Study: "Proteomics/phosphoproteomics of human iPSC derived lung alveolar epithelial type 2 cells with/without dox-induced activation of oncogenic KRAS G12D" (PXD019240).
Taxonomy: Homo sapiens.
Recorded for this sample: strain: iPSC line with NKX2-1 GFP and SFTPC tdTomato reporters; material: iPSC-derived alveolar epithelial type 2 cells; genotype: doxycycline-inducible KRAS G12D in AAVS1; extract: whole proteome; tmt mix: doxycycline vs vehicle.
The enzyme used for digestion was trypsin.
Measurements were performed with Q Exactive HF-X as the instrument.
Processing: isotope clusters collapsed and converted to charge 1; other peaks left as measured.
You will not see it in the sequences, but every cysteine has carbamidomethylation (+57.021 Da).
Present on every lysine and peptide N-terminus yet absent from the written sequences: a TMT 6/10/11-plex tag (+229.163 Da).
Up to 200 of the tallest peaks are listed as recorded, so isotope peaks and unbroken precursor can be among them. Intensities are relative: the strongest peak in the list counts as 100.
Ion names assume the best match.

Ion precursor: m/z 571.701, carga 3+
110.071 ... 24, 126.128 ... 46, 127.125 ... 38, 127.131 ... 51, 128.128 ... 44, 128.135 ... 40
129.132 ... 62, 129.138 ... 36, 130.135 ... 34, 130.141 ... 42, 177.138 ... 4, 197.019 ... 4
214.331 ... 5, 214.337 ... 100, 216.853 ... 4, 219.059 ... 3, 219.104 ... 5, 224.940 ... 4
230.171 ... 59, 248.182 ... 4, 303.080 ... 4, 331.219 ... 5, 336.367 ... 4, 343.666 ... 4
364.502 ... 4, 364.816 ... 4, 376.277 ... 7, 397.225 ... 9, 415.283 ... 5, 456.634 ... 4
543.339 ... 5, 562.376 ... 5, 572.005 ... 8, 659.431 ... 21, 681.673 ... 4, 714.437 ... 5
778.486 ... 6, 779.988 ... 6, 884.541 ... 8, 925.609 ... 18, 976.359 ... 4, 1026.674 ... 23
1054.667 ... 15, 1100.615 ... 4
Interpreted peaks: 376.277: y1 +K, 562.376: y3 +VS, 659.431: y4 +P, 884.541: y6 +PQ, 415.283: b3(2+) +LKE, 1054.667: b5 +PQ, 1026.674: a5, 230.171: whole tag, 126.128: reporter ion, 127.125: reporter ion, 127.131: reporter ion, 128.128: reporter ion, 128.135: reporter ion, 129.132: reporter ion, 129.138: reporter ion, 130.135: reporter ion, 130.141: reporter ion
Sequence: LKEPQPVSK (0.99)
Modified residues: only the fixed ones
Molecular formula: C70[13C]12H140N15[15N]3O20
Monoisotopic mass: 1712.0805 Da
Share of listed intensity explained: 68%
Bond coverage: 4 of 8
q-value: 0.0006
Protein match: Zinc finger protein 532 (ZNF532, Q9HCE3)
Protein's organism: Homo sapiens